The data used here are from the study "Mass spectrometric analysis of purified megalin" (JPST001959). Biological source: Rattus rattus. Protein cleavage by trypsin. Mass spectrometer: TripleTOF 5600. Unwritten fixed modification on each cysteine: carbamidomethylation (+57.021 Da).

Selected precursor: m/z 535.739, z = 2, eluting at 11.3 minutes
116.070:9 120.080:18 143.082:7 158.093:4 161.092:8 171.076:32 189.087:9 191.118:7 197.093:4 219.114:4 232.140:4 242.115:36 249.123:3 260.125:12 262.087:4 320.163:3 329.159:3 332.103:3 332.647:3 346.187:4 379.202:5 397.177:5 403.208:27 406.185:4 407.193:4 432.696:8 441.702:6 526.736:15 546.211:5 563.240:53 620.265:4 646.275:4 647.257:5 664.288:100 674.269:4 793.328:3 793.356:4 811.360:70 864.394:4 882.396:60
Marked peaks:
immonium F 120.080
y1-17 158.093
a2 161.092
b2-18 171.076
b2 189.087
internal AF-28 191.118
internal AF 219.114
y2 232.140
b3-18 242.115
internal FT 249.123
b3 260.125
internal TC 262.087
internal TAF 320.163
y3-17 329.159
internal CGN 332.103
y6^2 332.647
y3 346.187
a4 379.202
y7-18^2 397.177
y4 403.208
y7^2 406.185
b4 407.193
y8-18^2 432.696
y8^2 441.702
p-18^2 526.736
y5-17 546.211
y5 563.240
y6-18 646.275
y6-17 647.257
y6 664.288
y7-18 793.356
y7 811.360
y8-18 864.394
y8 882.396
Top hit: STAFTCGNGR
Chance of being right: 99%
Molecular formula: C42H67N15O16S | Theoretical neutral mass: 1069.4611 Da | Matched intensity: 95% | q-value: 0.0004